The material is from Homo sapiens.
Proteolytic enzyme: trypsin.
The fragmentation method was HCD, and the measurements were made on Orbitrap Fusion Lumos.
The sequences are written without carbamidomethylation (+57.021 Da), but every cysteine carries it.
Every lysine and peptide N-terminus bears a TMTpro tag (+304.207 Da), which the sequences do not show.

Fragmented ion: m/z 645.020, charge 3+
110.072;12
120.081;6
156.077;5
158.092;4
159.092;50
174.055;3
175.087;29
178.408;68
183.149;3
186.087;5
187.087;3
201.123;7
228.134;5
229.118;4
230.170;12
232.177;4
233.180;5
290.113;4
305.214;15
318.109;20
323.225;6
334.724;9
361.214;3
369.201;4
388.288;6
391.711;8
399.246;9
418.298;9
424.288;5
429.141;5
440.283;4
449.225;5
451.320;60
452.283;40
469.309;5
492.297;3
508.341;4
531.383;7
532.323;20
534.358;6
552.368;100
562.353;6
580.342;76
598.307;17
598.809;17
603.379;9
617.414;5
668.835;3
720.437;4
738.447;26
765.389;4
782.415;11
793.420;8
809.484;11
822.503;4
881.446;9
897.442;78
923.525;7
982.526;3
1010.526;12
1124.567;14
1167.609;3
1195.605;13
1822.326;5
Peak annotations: y2 552.368 | b4 897.442 | b2 580.342 | y1 451.320 | imm W 159.092 | b1 452.283 | y3 738.447 | int W(ox)D 318.109 | whole tag 305.214 | b6 1124.567 | b7 1195.605 | b5 1010.526 | b3 782.415 | y4 809.484 | int DL-28 201.123 | y5 923.525 | imm F 120.081 | y2-18 534.358 | int LN 228.134 | a1 424.288 | int NA 186.087 | int NA-28 158.092 | y3-18 720.437 | int DL 229.118 | int W(ox)D-28 290.113 | b3-17 765.389 | y3-17^2 361.214 | a5 982.526 | a7 1167.609
Putative peptide: FQW(ox)DLNAWTK (0.90)
Mods: oxidation on W3
Formula: C79[13C]14H135N17[15N]4O23
Calculated monoisotopic mass: 1932.0391 Da
Source protein: Transcription intermediary factor 1-beta (TRIM28, Q13263)
Residues: 391-400
Neutral mass: 1932.038 Da
Order not fixed by the main ion series: none